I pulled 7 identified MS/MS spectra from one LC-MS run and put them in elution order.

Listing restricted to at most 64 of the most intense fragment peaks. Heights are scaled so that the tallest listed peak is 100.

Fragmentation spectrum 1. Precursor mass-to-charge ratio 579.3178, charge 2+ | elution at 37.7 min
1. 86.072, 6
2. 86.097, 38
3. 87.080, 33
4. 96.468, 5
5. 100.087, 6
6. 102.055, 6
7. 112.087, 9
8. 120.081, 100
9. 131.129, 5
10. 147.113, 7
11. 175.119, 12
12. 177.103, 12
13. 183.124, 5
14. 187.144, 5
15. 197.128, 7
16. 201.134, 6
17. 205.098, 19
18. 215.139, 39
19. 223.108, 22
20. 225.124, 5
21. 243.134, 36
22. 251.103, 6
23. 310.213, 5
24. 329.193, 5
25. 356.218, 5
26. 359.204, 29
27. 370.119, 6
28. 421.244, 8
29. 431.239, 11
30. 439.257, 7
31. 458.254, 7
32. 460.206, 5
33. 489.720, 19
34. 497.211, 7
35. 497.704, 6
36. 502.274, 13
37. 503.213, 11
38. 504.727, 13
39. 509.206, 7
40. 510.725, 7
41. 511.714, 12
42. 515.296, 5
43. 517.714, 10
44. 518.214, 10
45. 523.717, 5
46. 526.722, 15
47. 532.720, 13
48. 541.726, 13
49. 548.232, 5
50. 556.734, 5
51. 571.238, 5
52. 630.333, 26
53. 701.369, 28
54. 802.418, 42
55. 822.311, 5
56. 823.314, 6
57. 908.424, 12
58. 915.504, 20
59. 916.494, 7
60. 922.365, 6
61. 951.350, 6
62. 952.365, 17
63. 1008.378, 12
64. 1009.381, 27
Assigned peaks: [(802.418, "y8"), (215.139, "a2"), (86.097, "immonium L/I"), (243.134, "b2"), (701.369, "y7"), (630.333, "y6"), (915.504, "y9"), (502.274, "y5"), (175.119, "y1"), (431.239, "y4"), (112.087, "immonium R-NH3"), (439.257, "b4-H2O"), (458.254, "y9++"), (102.055, "a1"), (356.218, "b3"), (225.124, "b2-H2O")]
Candidates:
- EIITAQAGQAR	very high
Modifications: none; Theoretical neutral mass: 1156.6200 Da; Precursor error: +0.9 ppm; Backbone bonds with an ion: 7 of 10; Order not shown by the fragments: E1-I2, G8-A10

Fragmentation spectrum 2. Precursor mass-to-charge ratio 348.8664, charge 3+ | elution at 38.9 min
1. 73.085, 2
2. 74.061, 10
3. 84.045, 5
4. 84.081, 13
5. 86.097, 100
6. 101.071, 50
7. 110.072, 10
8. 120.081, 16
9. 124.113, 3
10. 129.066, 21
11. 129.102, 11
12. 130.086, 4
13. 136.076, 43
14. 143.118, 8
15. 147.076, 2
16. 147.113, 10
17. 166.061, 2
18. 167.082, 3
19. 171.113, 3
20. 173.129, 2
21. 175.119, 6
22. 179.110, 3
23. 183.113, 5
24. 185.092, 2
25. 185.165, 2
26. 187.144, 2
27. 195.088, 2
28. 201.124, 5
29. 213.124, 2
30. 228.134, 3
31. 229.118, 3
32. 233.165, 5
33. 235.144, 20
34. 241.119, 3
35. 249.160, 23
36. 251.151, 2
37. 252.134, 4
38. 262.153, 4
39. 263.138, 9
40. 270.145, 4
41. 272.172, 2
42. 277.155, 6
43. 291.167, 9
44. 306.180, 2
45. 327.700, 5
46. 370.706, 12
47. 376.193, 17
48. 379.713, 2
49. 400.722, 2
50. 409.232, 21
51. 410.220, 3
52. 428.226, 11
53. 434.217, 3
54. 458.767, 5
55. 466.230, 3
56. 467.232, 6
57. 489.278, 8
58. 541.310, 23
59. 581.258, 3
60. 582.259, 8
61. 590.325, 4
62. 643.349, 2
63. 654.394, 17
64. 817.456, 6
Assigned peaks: [(86.097, "immonium L/I"), (101.071, "a2"), (136.076, "immonium Y"), (541.310, "y5"), (249.160, "internal YI-CO"), (129.066, "b2"), (409.232, "y7++"), (235.144, "internal VY-CO"), (654.394, "y6"), (84.081, "immonium K-NH3"), (428.226, "y4"), (129.102, "y1-H2O"), (110.072, "immonium H"), (74.061, "y1++"), (147.113, "y1"), (263.138, "internal VY"), (291.167, "y3"), (143.118, "internal AV-CO"), (817.456, "y7"), (277.155, "internal YI"), (458.767, "y8++"), (327.700, "y6++"), (130.086, "y1-NH3"), (262.153, "y5-H2O++"), (228.134, "b3"), (410.220, "y4-H2O"), (171.113, "internal AV"), (251.151, "internal LH"), (306.180, "y8+++"), (195.088, "internal HG"), (400.722, "y7-NH3++")]
Candidates:
- GAVYILHGSK	very high
Modifications: none; Theoretical neutral mass: 1043.5764 Da; Precursor error: +0.9 ppm; Backbone bonds with an ion: 7 of 9; Order not shown by the fragments: G1-A2, G8-S9

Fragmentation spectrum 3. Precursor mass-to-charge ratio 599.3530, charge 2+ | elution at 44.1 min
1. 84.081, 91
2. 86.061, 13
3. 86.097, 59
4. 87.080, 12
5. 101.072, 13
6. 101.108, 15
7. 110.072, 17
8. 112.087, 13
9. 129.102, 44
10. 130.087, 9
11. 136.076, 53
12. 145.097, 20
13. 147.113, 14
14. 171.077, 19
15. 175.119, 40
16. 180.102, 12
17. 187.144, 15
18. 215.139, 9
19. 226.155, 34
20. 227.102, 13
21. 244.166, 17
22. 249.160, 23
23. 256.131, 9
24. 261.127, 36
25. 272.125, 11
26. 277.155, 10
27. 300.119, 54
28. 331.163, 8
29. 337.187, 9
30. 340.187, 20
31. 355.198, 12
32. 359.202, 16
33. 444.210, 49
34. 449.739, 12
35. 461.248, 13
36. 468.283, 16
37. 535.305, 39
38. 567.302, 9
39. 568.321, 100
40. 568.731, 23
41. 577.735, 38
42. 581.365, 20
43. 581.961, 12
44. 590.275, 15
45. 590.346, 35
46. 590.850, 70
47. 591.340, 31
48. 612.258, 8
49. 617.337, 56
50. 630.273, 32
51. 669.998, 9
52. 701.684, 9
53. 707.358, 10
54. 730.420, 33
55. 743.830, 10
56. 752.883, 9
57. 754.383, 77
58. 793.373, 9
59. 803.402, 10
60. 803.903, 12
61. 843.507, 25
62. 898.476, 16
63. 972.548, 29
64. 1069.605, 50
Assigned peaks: [(84.081, "immonium K-NH3"), (86.097, "immonium L/I"), (617.337, "y6"), (1069.605, "y10"), (175.119, "y1"), (535.305, "y10++"), (590.346, "precursor-H2O++"), (226.155, "b2"), (730.420, "y7"), (972.548, "y9"), (843.507, "y8"), (581.365, "b5"), (340.187, "internal PEL"), (468.283, "b4"), (101.108, "a1"), (461.248, "y4"), (112.087, "immonium R-NH3"), (355.198, "b3"), (337.187, "b3-H2O")]
Candidates:
- KPELIGVATNR	very high
Modifications: none; Theoretical neutral mass: 1196.6877 Da; Precursor error: +3.1 ppm; Backbone bonds with an ion: 7 of 10; Order not shown by the fragments: G6-V7, A8-N10

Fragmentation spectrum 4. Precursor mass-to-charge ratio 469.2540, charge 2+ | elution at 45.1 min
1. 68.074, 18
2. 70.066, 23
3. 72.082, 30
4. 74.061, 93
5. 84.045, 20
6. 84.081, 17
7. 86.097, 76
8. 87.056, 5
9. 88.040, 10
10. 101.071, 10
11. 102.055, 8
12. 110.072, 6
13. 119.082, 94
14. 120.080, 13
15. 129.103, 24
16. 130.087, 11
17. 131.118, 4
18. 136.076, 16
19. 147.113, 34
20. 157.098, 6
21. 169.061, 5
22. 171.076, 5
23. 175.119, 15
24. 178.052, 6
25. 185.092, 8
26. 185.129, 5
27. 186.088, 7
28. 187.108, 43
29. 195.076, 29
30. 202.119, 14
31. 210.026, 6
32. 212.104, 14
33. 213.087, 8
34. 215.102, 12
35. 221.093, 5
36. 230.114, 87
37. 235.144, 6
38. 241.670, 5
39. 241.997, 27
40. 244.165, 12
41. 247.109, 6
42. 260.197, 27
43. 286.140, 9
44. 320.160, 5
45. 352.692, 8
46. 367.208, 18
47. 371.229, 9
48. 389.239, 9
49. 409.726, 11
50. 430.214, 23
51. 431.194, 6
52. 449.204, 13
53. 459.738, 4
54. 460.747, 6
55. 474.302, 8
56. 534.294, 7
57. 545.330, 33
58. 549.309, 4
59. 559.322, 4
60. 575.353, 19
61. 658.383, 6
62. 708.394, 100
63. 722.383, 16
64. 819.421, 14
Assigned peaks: [(708.394, "y6"), (74.061, "a1"), (230.114, "b2"), (86.097, "immonium L/I"), (147.113, "y1"), (545.330, "y5"), (72.082, "immonium V"), (260.197, "y2"), (129.103, "y1-H2O"), (84.045, "immonium E-H2O"), (84.081, "immonium K-NH3"), (136.076, "immonium Y"), (819.421, "y7-NH3"), (212.104, "b2-H2O"), (202.119, "a2"), (449.204, "internal YGVE"), (409.726, "y7-H2O++"), (130.087, "y1-NH3"), (101.071, "immonium Q"), (286.140, "internal GVE"), (371.229, "y3-H2O"), (389.239, "y3"), (213.087, "b2-NH3"), (102.055, "immonium E"), (157.098, "internal GV"), (221.093, "internal YG"), (320.160, "internal YGV")]
Candidates:
- TQYGVEIK	very high
Modifications: none; Theoretical neutral mass: 936.4916 Da; Precursor error: +1.9 ppm; Backbone bonds with an ion: 5 of 7; Order not shown by the fragments: T1-Q2, G4-V5

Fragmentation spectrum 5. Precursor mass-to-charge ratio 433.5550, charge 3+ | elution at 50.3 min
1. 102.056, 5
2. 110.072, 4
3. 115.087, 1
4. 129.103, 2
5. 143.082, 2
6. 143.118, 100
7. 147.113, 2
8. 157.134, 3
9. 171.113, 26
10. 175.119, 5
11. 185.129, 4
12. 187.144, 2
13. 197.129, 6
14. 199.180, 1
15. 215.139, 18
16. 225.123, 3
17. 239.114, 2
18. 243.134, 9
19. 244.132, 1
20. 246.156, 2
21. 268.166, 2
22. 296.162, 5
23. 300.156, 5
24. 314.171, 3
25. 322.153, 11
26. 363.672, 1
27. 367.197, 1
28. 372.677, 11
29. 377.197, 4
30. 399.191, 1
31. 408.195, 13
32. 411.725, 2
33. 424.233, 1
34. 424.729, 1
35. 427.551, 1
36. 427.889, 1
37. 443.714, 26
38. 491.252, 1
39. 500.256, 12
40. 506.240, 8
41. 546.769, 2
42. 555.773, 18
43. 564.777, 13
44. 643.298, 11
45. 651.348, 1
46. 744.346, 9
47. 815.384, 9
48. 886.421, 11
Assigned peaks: [(143.118, "a2"), (171.113, "b2"), (443.714, "y8++"), (555.773, "y10-H2O++"), (215.139, "internal IE-CO"), (564.777, "y10++"), (408.195, "y7++"), (500.256, "y9++"), (322.153, "y5++"), (643.298, "y5"), (372.677, "y6++"), (886.421, "y8"), (744.346, "y6"), (815.384, "y7"), (243.134, "internal IE"), (506.240, "y4"), (102.056, "immonium E"), (296.162, "internal ELA-H2O"), (175.119, "y1"), (300.156, "b3"), (377.197, "y3"), (185.129, "internal LA"), (110.072, "immonium H"), (314.171, "internal ELA"), (225.123, "internal IE-H2O"), (157.134, "internal LA-CO"), (143.082, "internal AA"), (239.114, "internal TH"), (246.156, "y2"), (399.191, "y7-H2O++"), (491.252, "y9-H2O++"), (115.087, "internal AA-CO"), (363.672, "y6-H2O++"), (427.889, "precursor-H2O+++ isotope"), (427.551, "precursor-H2O+++")]
Candidates:
- GIELAATHEMAR	very high
Modifications: none; Theoretical neutral mass: 1297.6449 Da; Precursor error: -1.3 ppm; Backbone bonds with an ion: 10 of 11; Order not shown by the fragments: G1-I2

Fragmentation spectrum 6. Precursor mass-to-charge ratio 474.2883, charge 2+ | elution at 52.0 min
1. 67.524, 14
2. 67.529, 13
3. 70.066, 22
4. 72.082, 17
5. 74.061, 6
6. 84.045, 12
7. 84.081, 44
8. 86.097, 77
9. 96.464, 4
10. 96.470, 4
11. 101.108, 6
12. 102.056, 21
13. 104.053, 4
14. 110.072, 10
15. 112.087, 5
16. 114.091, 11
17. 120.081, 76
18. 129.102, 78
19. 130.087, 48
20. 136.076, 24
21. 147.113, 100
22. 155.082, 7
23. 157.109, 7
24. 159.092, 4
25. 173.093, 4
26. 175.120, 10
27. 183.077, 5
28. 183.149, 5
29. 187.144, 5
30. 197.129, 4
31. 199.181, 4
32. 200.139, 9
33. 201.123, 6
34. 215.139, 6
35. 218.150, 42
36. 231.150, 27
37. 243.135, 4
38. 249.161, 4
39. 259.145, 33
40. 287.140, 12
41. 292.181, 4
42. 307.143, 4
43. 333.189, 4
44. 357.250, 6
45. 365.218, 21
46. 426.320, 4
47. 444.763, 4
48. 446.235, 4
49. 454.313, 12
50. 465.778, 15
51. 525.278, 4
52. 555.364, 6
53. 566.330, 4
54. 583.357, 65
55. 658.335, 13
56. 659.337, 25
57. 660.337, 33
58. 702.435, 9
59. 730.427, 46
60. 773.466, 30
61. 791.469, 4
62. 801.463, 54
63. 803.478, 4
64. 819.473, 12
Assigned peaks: [(147.113, "y1"), (129.102, "y1-H2O"), (86.097, "immonium L/I"), (120.081, "immonium F"), (583.357, "b5"), (801.463, "b7"), (130.087, "y1-NH3"), (730.427, "b6"), (84.081, "immonium K-NH3"), (218.150, "y2"), (773.466, "a7"), (102.056, "immonium E"), (365.218, "y3"), (465.778, "precursor-NH3++"), (84.045, "immonium E-H2O"), (454.313, "b4"), (200.139, "y2-H2O"), (702.435, "a6"), (555.364, "a5"), (101.108, "immonium K"), (201.123, "y2-NH3"), (215.139, "internal IE-CO"), (112.087, "immonium R-NH3"), (292.181, "b5++"), (243.135, "internal IE"), (791.469, "y7"), (426.320, "a4"), (566.330, "b5-NH3")]
Candidates:
- RIAIEFAK	very high
Modifications: none; Theoretical neutral mass: 946.5600 Da; Precursor error: +2.2 ppm; Backbone bonds with an ion: 5 of 7; Order not shown by the fragments: I2-I4

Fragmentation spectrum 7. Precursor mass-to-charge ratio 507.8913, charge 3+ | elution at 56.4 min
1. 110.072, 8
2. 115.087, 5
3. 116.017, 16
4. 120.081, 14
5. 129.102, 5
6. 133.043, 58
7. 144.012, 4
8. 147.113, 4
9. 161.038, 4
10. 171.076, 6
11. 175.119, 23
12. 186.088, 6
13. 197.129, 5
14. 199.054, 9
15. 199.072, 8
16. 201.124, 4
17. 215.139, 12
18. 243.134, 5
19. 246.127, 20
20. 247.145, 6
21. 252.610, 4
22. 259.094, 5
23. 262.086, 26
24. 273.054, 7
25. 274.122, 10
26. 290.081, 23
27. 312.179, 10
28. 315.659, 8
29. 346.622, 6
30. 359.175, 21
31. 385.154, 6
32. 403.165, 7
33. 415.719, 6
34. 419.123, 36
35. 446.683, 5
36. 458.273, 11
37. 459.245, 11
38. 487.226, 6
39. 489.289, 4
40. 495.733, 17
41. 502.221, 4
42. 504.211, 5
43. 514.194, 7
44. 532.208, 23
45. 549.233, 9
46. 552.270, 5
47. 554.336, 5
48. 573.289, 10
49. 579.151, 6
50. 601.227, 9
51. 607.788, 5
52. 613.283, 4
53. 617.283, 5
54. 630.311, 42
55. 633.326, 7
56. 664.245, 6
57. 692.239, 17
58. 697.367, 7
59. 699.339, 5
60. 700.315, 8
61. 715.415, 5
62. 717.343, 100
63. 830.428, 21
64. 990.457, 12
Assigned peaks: [(717.343, "y6"), (133.043, "a1"), (630.311, "y5"), (419.123, "b3"), (262.086, "a2"), (290.081, "b2"), (175.119, "y1"), (532.208, "b4"), (830.428, "y7"), (359.175, "y6++"), (246.127, "internal IC[Carbamidomethyl]-CO"), (495.733, "y8++"), (692.239, "b5"), (120.081, "immonium F"), (215.139, "internal EI-CO"), (990.457, "y8"), (459.245, "y3"), (312.179, "y2"), (573.289, "y4"), (274.122, "internal IC[Carbamidomethyl]"), (700.315, "y6-NH3"), (315.659, "y5++"), (110.072, "immonium H"), (403.165, "internal EIC[Carbamidomethyl]"), (514.194, "b4-H2O"), (385.154, "internal EIC[Carbamidomethyl]-H2O"), (415.719, "y7++"), (664.245, "a5"), (552.270, "y9++"), (504.211, "a4"), (699.339, "y6-H2O"), (259.094, "internal EE"), (243.134, "internal EI"), (607.788, "y10-H2O++"), (613.283, "y5-NH3"), (201.124, "internal IS")]
Candidates:
- C[Carbamidomethyl]EEIC[Carbamidomethyl]ISGNFHR	very high
Modifications: carbamidomethylation on C1 and carbamidomethylation on C5; Theoretical neutral mass: 1520.6500 Da; Precursor error: +1.3 ppm; Backbone bonds with an ion: 10 of 11; Order not shown by the fragments: C1-E2

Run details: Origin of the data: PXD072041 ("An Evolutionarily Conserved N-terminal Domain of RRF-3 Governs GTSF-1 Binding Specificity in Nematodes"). The study covers Caenorhabditis briggsae and Pristionchus pacificus. Conditions of this sample: material: whole animals (gravid adults); genotype: wild type; treatment: IgG control (rabbit IgG); time: adult; extract: immunoprecipitation. The proteins had been digested by trypsin. Acquisition: HCD on Q Exactive Plus.